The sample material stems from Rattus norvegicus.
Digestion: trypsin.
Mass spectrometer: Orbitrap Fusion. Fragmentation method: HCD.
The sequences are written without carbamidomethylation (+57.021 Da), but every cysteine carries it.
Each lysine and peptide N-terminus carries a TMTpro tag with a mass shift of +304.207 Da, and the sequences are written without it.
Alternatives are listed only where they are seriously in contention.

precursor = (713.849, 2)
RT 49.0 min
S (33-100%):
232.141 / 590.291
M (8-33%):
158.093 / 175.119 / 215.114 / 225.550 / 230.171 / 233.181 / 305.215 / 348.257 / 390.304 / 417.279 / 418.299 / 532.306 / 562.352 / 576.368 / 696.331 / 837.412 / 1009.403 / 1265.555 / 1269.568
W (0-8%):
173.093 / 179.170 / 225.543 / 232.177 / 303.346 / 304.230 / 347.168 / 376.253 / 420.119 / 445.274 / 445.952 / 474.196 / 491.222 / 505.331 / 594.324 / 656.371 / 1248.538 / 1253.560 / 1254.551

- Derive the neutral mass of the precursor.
  (m/z − 1.00728) × 2 = 1425.683 Da.

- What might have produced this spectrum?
  1. LSGCDVGSDGR, 0.99

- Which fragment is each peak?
  175.12: y1
232.14: y2
347.17: y3
491.22: y5
590.29: y6
1009.40: y10
418.30: b1
505.33: b2
562.35: b3
837.41: b5
158.09: y1-NH3
215.11: y2-NH3
474.20: y5-NH3
390.30: a1
420.12: int(SGCD)
305.22: whole tag